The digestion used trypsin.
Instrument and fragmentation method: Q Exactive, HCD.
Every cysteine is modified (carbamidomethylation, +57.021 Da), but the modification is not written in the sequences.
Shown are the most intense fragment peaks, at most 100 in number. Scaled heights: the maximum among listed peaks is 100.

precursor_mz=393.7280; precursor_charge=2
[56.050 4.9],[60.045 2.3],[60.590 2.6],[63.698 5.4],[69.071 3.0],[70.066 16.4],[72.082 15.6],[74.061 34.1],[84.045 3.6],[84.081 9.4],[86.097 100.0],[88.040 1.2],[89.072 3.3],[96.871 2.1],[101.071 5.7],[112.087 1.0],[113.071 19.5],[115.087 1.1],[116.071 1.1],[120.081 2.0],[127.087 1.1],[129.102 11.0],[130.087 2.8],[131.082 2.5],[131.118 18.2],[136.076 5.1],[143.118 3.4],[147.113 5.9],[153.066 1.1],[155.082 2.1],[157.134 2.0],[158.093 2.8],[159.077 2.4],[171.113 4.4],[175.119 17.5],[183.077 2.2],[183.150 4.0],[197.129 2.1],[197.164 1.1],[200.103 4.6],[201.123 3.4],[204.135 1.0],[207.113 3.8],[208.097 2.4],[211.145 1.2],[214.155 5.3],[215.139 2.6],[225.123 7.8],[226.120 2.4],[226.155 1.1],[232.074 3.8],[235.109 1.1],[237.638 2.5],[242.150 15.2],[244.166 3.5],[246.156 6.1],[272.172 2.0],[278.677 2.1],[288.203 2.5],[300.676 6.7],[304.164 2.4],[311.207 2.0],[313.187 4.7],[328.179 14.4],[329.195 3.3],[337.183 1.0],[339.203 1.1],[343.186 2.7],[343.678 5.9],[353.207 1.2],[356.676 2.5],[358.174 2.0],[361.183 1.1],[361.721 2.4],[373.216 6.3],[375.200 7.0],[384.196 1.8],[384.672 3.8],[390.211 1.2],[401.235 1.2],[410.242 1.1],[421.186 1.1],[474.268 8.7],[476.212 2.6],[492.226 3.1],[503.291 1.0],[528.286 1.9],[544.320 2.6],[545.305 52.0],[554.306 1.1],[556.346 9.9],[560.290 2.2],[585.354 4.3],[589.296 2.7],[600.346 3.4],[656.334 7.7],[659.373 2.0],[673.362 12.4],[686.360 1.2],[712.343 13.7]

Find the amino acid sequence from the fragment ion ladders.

Converting the precursor at m/z 393.7280 (2+) to neutral mass gives 785.441 Da.

y series, C-terminal end first, starting from the mass of water plus a proton (19.018):
y1 175.119: +156.101 = R
y2 304.164: +129.045 = E
y3 375.200: +71.036 = A
y4 474.268: +99.068 = V
y5 545.305: +71.037 = A
y6 673.362: +128.057 = Q
Subtract the last y ion from the whole peptide (MH+): 113.09 = L/I

From a start of one proton (1.007), the b ions read from the N-terminal end:
b2 242.150: +241.143 = a gap consistent with L/I + Q
b3 313.187: +71.037 = A

The peptide IQAVAER is the match, with a theoretical mass of 785.440 Da. The steps do not tell L from I, so the letters chosen there are not shown by the ladders.

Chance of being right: 0.95
Labelled peaks:
72.08: immonium V
84.05: immonium E-H2O
86.10: immonium L/I
101.07: immonium Q
112.09: immonium R-NH3
143.12: internal AV-CO
158.09: y1-NH3
171.11: internal AV
175.12: y1
200.10: internal QA
214.16: a2
225.12: b2-NH3
237.64: y4(2+)
242.15: b2
304.16: y2
313.19: b3
328.18: y6-H2O(2+)
337.18: y6(2+)
358.17: y3-NH3
375.20: y3
474.27: y4
545.31: y5
656.33: y6-NH3
673.36: y6